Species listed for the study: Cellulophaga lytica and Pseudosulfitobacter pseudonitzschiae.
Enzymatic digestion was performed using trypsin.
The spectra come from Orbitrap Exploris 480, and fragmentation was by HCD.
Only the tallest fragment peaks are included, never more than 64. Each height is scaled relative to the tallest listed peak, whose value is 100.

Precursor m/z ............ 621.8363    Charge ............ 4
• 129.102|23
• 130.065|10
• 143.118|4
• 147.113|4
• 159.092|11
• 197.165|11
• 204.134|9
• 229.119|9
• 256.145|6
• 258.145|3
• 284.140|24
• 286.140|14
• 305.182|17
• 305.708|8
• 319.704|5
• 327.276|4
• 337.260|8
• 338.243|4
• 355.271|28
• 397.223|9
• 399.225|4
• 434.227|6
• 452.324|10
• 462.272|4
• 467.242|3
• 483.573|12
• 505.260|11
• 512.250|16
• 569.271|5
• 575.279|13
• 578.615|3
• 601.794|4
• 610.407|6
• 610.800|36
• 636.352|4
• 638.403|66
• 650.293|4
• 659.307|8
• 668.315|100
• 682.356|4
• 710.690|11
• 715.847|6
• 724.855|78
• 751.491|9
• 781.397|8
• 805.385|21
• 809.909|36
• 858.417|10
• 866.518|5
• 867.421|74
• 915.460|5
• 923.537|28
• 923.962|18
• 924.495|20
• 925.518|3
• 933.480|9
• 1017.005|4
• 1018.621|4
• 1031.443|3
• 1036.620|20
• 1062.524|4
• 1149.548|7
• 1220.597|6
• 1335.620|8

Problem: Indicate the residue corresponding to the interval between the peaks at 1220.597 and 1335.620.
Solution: The gap comes to 115.023. The residue that fits is aspartate (D), residue mass 115.027.

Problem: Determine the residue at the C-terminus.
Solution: Lysine (K)

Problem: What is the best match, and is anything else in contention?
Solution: KLLPWIDGLLDASEKHYAETGK (confidence 99%)

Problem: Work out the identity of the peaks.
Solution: 147.113 [y1], 204.134 [y2], 305.182 [y3], 434.227 [y4], 505.260 [y5], 805.385 [y7], 933.480 [y8], 467.242 [y8²⁺], 1062.524 [y9], 1149.548 [y10], 575.279 [y10²⁺], 1220.597 [y11], 610.800 [y11²⁺], 1335.620 [y12], 724.855 [y13²⁺], 483.573 [y13³⁺], 781.397 [y14²⁺], 809.909 [y15²⁺], 867.421 [y16²⁺], 578.615 [y16³⁺], 923.962 [y17²⁺], 1017.005 [y18²⁺], 710.690 [y19³⁺], 355.271 [b3], 452.324 [b4], 638.403 [b5], 319.704 [b5²⁺], 751.491 [b6], 866.518 [b7], 923.537 [b8], 462.272 [b8²⁺], 1036.620 [b9], 129.102 [y1-H2O], 601.794 [y11-H2O²⁺], 659.307 [y12-H2O²⁺], 715.847 [y13-H2O²⁺], 858.417 [y16-H2O²⁺], 337.260 [b3-H2O], 338.243 [b3-NH3], 327.276 [a3], 610.407 [a5], 229.119 [internal-ID], 256.145 [internal-PW-CO], 258.145 [internal-EK], 284.140 [internal-PW], 286.140 [internal-IDG], 397.223 [internal-LPW], 399.225 [internal-IDGL], 512.250 [internal-PWID], 569.271 [internal-PWIDG], 682.356 [internal-PWIDGL], 159.092 [imm. W]